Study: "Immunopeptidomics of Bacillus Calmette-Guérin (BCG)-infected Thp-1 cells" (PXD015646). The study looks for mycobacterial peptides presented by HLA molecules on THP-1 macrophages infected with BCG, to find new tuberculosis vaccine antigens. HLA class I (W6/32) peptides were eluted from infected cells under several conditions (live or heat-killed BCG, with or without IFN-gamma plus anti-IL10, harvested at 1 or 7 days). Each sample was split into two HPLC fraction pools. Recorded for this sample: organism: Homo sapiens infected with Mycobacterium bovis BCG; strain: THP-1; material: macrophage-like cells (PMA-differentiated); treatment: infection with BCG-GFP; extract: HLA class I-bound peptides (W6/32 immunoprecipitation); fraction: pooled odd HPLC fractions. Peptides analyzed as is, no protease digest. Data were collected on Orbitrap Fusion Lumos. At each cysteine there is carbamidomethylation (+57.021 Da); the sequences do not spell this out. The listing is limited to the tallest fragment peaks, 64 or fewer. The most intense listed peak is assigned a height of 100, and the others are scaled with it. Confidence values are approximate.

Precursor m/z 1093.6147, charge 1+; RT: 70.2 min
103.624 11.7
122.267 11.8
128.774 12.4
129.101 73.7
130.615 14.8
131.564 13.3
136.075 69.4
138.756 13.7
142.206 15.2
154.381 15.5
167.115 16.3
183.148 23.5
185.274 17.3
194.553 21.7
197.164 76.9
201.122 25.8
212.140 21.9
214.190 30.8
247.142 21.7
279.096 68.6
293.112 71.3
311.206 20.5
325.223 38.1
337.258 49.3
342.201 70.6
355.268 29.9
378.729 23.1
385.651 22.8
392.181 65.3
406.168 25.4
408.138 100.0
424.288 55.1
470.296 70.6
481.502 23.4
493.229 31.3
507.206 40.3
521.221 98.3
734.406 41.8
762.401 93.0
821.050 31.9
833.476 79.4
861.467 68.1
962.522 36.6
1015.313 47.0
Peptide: KILDYEVTL [0.98]
Modified residues: none | Elemental formula: C51H84N10O16 | Calculated monoisotopic mass: 1092.6067 Da | Error: +0.7 ppm | Matched intensity: 51% | From protein: Interleukin-6 receptor subunit beta (IL6ST, P40189) | Neutral mass: 1092.607 Da
Annotated peaks: [(136.08, "imm Y"), (214.19, "a2"), (342.20, "internal ILD"), (355.27, "b3"), (392.18, "internal LDY"), (408.14, "internal DYE"), (470.30, "b4"), (493.23, "internal YEVT"), (507.21, "internal DYEV"), (521.22, "internal LDYE"), (734.41, "a6"), (762.40, "b6"), (833.48, "a7"), (861.47, "b7"), (962.52, "b8")]